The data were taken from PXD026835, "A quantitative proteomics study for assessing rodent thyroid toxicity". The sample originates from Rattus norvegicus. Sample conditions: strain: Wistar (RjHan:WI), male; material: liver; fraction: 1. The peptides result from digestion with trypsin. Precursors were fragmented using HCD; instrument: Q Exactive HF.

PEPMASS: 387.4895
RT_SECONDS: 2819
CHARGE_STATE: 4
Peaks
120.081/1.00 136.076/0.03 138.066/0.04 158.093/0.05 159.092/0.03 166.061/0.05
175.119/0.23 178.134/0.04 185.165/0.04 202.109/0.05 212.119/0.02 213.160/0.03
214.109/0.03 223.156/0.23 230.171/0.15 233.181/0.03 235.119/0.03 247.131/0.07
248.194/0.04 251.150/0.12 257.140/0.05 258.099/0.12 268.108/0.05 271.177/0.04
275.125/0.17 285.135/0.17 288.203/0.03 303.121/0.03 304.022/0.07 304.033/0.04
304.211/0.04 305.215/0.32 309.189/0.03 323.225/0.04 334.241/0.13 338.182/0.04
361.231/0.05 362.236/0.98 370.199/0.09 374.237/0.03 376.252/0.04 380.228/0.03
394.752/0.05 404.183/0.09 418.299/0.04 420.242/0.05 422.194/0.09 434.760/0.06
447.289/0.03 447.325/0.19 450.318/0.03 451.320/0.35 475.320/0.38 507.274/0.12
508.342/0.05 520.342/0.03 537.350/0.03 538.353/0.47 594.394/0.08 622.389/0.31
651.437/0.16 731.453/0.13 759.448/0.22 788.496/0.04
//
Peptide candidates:
1. (tmtpro)-GLFHHISK(tmtpro) - 99%
Modifications: a TMTpro tag on the N-terminus and a TMTpro tag on K8; Calculated monoisotopic mass: 1545.9277 Da; Intensity explained: 74%; Backbone bonds with an ion: 7 of 7; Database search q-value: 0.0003; Source protein: Malonyl-CoA decarboxylase, mitochondrial (Mlycd, Q920F5); Position in protein: 138-145; Protein's organism: Rattus norvegicus; Order taken from the database: none
Peak annotations:
| m/z | ion |
|---|---|
| 120.081 | Imm-F |
| 362.236 | b1 |
| 538.353 | y2 |
| 475.320 | b2 |
| 451.320 | y1 |
| 305.215 | cleaved tag |
| 622.389 | b3 |
| 223.156 | internal HI-CO |
| 759.448 | b4 |
| 447.325 | a2 |
| 275.125 | internal HH |
| 285.135 | internal FH |
| 651.437 | y3 |
| 334.241 | a1 |
| 731.453 | a4 |
| 251.150 | internal HI |
| 422.194 | internal FHH |
| 594.394 | a3 |
| 247.131 | internal HH-CO |
| 257.140 | internal FH-CO |
| 394.752 | y4++ |
| 338.182 | internal HIS |
| 788.496 | y4 |
| 380.228 | b4++ |
| 520.342 | y2-H2O |
| 309.189 | y5+++ |